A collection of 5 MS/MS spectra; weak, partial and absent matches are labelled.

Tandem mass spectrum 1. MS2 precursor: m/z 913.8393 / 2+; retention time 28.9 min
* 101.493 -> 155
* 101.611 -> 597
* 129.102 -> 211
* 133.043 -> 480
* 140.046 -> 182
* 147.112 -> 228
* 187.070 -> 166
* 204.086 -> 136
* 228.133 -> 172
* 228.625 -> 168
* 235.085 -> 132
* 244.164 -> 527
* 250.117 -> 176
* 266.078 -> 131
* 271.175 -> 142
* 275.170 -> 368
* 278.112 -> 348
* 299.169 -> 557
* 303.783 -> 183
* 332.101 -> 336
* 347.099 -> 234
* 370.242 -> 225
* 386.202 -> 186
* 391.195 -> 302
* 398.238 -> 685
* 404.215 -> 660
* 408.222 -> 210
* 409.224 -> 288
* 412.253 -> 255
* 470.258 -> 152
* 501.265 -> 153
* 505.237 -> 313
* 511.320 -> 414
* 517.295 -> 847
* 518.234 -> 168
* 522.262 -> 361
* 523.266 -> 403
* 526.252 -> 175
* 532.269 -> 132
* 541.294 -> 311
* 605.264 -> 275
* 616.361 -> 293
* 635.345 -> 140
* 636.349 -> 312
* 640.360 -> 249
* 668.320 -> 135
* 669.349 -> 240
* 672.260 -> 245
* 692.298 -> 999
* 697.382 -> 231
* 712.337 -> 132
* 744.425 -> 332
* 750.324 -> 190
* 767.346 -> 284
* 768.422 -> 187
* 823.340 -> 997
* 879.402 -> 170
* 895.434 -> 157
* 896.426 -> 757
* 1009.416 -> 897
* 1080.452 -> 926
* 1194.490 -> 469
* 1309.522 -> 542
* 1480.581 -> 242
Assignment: GEC[Carbamidomethyl]GNN[Deamidated]NAWMSSNC[Carbamidomethyl]PK - moderate, 80%; or another sequence or form - very low, 20%
Interpreted peaks: y6 (692.298); y7 (823.340); y9 (1080.452); y8 (1009.416); y11 (1309.522); y2 (244.164); immonium C(cam) (133.043); y10 (1194.490); int. C[Carbamidomethyl]GN (332.101); y5 (605.264); y13 (1480.581); b3 (347.099); y1 (147.112); y1-H2O (129.102); y4 (518.234); b2 (187.070)

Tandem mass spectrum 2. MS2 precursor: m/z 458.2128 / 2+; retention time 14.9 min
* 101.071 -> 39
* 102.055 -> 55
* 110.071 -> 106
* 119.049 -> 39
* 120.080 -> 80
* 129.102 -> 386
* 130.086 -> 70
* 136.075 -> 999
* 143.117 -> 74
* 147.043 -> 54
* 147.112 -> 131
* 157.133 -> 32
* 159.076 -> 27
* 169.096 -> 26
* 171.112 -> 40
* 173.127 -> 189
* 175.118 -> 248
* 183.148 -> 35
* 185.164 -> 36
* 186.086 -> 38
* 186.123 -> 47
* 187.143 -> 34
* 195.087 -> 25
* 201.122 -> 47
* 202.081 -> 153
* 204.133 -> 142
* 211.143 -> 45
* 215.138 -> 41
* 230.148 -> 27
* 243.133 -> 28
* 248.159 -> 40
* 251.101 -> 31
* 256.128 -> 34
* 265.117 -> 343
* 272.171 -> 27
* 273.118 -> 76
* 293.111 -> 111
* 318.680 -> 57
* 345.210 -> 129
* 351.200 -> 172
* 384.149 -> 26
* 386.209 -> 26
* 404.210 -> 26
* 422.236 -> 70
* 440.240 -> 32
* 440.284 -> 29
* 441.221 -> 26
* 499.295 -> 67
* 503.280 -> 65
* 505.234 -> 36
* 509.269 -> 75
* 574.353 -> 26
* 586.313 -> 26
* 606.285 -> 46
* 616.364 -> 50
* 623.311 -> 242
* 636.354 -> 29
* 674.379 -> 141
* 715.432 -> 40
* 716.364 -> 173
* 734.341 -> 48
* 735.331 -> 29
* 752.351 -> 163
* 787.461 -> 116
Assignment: YENSAFGK - very high, 99%
Interpreted peaks: immonium Y (136.075); y1-H2O (129.102); a2 (265.117); y6 (623.311); y3 (351.200); y7 (752.351); int. NS (202.081); y2 (204.133); y1 (147.112); b2 (293.111); immonium F (120.080); int. NSA (273.118); y5 (509.269); y1-NH3 (130.086); y4 (422.236); immonium E (102.055); y7-H2O (734.341); y2-H2O (186.123); y6-NH3 (606.285); y7-NH3 (735.331); int. SA (159.076)

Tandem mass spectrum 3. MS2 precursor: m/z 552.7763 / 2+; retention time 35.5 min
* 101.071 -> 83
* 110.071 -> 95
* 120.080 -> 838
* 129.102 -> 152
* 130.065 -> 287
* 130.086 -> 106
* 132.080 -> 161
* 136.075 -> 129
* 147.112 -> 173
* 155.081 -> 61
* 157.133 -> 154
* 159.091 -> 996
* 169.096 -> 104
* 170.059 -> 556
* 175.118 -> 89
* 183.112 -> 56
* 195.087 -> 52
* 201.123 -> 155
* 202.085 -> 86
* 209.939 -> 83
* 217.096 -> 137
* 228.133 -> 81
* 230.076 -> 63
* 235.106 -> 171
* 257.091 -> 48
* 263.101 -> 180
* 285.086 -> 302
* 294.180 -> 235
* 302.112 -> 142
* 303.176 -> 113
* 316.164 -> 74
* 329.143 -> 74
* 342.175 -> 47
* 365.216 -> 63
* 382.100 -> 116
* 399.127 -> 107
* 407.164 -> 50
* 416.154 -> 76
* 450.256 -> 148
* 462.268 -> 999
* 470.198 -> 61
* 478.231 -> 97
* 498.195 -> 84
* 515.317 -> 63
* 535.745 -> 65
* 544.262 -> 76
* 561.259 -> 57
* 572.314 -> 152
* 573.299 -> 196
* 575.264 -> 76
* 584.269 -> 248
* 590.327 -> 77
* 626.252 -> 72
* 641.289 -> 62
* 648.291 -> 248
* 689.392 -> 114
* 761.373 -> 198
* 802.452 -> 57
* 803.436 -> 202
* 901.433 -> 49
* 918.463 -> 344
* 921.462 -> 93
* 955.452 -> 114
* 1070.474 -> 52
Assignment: WDNVQPAFK - very high, 99%
Interpreted peaks: y4 (462.268); immonium W (159.091); immonium F (120.080); y8 (918.463); y2 (294.180); y7 (803.436); y5-NH3 (573.299); y1 (147.112); y1-H2O (129.102); b2 (302.112); y6 (689.392); b3-NH3 (399.127); y1-NH3 (130.086); int. PA (169.096); b4-NH3 (498.195); immonium Q (101.071); int. VQ (228.133); y5 (590.327); precursor-NH3++ (544.262); b3 (416.154); int. PAF (316.164); int. DNV (329.143); b5-NH3 (626.252); int. DN (230.076); y3 (365.216); y8-NH3 (901.433); int. NVQ (342.175)

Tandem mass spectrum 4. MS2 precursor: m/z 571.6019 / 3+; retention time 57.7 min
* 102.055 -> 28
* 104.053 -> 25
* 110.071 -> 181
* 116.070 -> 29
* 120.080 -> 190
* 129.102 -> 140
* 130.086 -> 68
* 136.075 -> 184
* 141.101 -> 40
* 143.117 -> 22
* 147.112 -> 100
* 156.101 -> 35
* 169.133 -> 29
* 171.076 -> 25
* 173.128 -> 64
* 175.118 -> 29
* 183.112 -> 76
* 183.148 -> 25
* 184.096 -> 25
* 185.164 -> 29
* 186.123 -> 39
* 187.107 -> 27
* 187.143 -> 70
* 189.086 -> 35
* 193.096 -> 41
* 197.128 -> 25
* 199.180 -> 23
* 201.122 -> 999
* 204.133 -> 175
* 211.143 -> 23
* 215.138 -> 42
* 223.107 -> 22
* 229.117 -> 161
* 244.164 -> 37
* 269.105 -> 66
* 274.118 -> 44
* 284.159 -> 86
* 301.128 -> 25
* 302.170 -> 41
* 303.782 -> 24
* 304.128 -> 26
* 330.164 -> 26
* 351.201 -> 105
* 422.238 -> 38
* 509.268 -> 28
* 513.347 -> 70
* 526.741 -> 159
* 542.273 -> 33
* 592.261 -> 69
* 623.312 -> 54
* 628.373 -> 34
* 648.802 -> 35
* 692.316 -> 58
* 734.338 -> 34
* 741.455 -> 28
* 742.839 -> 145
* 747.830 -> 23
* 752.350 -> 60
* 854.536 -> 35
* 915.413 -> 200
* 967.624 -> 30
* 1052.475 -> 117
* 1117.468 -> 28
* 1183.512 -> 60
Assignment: DLTSIMHYENSAFGK - very high, 99%
Interpreted peaks: a2 (201.122); y8 (915.413); immonium F (120.080); immonium Y (136.075); immonium H (110.071); y2 (204.133); b2 (229.117); y9++ (526.741); y13++ (742.839); y1-H2O (129.102); y9 (1052.475); y3 (351.201); y1 (147.112); int. LT-CO (187.143); y10++ (592.261); y1-NH3 (130.086); int. MH (269.105); y10 (1183.512); y7 (752.350); y12++ (692.316); y6 (623.312); int. LT (215.138); a3 (302.170); y2-H2O (186.123); y4 (422.238); int. TS (189.086); y11++ (648.802); y7-H2O (734.338); y5 (509.268); immonium E (102.055); y2-NH3 (187.107); b3 (330.164); int. TS-H2O (171.076); immonium M (104.053); int. LT-H2O (197.128); int. HY (301.128)

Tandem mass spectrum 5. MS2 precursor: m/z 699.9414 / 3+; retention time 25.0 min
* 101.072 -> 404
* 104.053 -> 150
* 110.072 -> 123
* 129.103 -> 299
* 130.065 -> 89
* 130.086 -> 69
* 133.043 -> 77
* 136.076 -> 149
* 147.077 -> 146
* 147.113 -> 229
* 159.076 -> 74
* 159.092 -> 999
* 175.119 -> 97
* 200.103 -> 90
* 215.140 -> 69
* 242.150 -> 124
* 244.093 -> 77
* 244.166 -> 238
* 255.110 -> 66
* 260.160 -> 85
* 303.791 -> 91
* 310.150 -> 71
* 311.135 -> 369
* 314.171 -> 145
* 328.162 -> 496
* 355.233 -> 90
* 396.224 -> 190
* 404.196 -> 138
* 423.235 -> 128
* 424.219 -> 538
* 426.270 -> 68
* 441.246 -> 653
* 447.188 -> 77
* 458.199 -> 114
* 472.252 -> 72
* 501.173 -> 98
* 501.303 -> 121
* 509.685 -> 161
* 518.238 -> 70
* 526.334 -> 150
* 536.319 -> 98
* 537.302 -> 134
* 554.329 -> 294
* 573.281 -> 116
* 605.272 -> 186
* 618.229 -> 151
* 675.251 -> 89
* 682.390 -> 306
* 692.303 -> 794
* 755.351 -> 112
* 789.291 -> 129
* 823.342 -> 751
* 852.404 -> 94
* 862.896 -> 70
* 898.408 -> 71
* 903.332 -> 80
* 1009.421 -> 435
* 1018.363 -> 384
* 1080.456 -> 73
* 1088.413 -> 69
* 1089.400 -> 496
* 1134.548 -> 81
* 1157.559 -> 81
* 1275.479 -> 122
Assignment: DRGEC[Carbamidomethyl]GNNN[Deamidated]AWMSSNC[Carbamidomethyl]PK - high, 90%; or DRGEC[Carbamidomethyl]GNN[Deamidated]NAWMSSNC[Carbamidomethyl]PK - very low, 5%
The peaks do not settle the modification site.
Interpreted peaks (top candidate): immonium W (159.092); y6 (692.303); y7 (823.342); b10 (1089.400); y8 (1009.421); b9 (1018.363); y1-H2O (129.103); y2 (244.166); y1 (147.113); y5 (605.272); b9++ (509.685); b5 (618.229); immonium M (104.053); y3 (404.196); b7 (789.291); b11 (1275.479); b4 (458.199); b9-NH3++ (501.173); b6 (675.251); b8 (903.332); immonium C(cam) (133.043); y9 (1080.456); y4 (518.238); y1-NH3 (130.086); b2-NH3 (255.110)

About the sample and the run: The sample derives from Actinia fragacea. For digestion, trypsin was used. For these measurements the instrument was Q Exactive HF and fragmentation was done by HCD.